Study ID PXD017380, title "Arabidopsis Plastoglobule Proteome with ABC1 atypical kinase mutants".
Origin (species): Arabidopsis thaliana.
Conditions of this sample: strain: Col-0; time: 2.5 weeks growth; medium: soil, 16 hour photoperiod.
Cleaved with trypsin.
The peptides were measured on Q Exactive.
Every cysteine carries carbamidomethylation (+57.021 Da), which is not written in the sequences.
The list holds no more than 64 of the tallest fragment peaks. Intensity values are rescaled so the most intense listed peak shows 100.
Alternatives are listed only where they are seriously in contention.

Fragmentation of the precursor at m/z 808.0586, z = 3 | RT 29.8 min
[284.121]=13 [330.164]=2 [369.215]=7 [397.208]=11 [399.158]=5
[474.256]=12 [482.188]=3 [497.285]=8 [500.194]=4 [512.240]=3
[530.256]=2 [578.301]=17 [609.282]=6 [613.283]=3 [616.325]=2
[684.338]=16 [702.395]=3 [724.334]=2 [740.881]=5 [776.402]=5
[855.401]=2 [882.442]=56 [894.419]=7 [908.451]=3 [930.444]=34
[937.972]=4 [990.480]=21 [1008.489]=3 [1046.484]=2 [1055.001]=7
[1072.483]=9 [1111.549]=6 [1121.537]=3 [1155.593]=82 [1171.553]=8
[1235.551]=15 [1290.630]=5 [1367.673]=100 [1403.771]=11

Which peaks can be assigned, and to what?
[(397.208, "PDAI internal"), (474.256, "y4"), (512.240, "b5-18"), (578.301, "y10^2+"), (684.338, "y12^2+"), (740.881, "y13^2+"), (776.402, "y14^2+"), (882.442, "y16^2+"), (930.444, "y8"), (990.480, "y18^2+"), (1046.484, "y19-17^2+"), (1055.001, "y19^2+"), (1111.549, "y20^2+"), (1155.593, "y10"), (1367.673, "y12")]

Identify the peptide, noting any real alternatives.
AELESEPDAIPDPKPETEPETK (very high)